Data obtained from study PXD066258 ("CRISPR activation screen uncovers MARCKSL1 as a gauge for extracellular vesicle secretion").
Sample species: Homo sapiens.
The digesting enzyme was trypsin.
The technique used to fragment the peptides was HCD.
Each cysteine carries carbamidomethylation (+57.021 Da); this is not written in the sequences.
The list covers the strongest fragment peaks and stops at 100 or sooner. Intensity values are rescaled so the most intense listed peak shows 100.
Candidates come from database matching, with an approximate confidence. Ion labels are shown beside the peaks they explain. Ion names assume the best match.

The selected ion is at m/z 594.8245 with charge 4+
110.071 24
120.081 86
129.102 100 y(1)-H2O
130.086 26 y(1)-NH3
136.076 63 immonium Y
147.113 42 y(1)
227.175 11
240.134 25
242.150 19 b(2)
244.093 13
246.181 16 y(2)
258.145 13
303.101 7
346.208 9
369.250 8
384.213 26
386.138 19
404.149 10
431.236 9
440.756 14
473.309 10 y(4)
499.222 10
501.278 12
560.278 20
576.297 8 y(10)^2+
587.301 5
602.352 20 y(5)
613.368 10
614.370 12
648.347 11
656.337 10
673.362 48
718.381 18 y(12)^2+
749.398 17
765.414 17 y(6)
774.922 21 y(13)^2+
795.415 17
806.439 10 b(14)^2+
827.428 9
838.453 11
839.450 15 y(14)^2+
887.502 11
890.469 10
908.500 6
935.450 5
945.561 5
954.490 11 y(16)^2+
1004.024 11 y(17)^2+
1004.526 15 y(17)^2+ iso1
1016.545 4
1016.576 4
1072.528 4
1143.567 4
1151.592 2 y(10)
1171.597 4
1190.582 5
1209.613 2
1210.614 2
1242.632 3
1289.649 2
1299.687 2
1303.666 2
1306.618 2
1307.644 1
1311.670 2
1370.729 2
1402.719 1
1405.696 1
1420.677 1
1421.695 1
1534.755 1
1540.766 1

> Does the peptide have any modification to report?
Modifications to report: none.

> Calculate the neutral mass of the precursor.
Result 2375.269 Da; calc: (m/z − 1.00728) × 4.

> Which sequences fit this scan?
LQKVETEIQRVSEAYENLVK
Confidence: 0.99

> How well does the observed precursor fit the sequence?
Taking 594.8247 as the calculated m/z, the error equals -0.3 ppm.

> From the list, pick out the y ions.
y1, y2, y4, y5, y6, y10, y12, y13, y14, y16 and y17.